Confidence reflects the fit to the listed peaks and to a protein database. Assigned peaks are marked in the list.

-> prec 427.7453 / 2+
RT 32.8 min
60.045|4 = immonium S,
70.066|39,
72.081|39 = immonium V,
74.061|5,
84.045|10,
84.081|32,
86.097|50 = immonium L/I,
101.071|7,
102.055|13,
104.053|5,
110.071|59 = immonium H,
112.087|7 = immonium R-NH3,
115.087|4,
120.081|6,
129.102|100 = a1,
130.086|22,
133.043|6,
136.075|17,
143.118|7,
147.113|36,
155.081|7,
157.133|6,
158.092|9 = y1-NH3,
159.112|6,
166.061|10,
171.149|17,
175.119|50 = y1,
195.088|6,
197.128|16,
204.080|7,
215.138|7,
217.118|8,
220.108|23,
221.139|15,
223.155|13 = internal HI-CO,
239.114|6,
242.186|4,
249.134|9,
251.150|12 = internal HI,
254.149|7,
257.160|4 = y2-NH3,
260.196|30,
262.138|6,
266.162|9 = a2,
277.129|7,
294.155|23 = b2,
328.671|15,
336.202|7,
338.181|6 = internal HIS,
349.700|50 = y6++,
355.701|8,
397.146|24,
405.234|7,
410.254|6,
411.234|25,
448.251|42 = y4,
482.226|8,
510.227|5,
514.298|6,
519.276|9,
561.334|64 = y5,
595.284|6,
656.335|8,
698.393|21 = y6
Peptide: [Carbamidomethyl]-VHISSVR [0.85]
Modifications: carbamidomethylation on the N-terminus | Theoretical neutral mass: 853.4770 Da | Mass error: -1.1 ppm | Explained intensity: 51% | Source protein: Neurofilament light polypeptide (Nefl, P08551) | Taxon: Mus musculus | Neutral mass: 853.476 Da

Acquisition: Source organism: Mus musculus. Recorded for this sample: genotype: wild type. Peptides were generated by digestion with trypsin. Which instrument and fragmentation? Q Exactive Plus and HCD.